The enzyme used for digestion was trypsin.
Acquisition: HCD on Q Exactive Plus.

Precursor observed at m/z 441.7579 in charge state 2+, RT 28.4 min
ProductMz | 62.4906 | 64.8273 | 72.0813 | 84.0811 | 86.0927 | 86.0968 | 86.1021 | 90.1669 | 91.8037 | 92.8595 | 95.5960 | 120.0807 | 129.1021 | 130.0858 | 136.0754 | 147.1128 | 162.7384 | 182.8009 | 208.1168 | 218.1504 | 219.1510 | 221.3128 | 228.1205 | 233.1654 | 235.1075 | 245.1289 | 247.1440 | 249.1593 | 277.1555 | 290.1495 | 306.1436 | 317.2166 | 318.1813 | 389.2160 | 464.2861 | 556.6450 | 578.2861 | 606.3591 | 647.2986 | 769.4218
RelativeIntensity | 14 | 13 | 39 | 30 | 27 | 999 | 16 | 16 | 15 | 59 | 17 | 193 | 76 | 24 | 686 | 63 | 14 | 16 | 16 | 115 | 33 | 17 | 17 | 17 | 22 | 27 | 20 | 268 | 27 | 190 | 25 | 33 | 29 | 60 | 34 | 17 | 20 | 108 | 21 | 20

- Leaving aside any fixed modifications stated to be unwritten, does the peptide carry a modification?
  No modification to report.

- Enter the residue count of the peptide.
  8 residues in total.

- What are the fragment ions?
  147.1128 [y1] | 218.1504 [y2] | 317.2166 [y3] | 464.2861 [y4] | 606.3591 [y6] | 769.4218 [y7] | 277.1555 [b2] | 129.1021 [y1-H2O] | 130.0858 [y1-NH3] | 249.1593 [a2] | 219.1510 [FV-CO internal] | 235.1075 [YA internal] | 247.1440 [FV internal] | 290.1495 [AAF internal] | 306.1436 [YAA internal] | 318.1813 [AFV internal] | 389.2160 [AAFV internal] | 72.0813 [imm V] | 84.0811 [imm K-NH3] | 86.0968 [imm L/I] | 120.0807 [imm F] | 136.0754 [imm Y]

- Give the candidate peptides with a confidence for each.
  LYAAFVAK (0.99)

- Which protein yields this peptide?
  Succinate--CoA ligase [ADP-forming] subunit beta (sucC_1, A0A9W6GSV9, Methylocystis echinoides), residues 194 to 201; the same sequence is also encoded elsewhere (other genes: 1).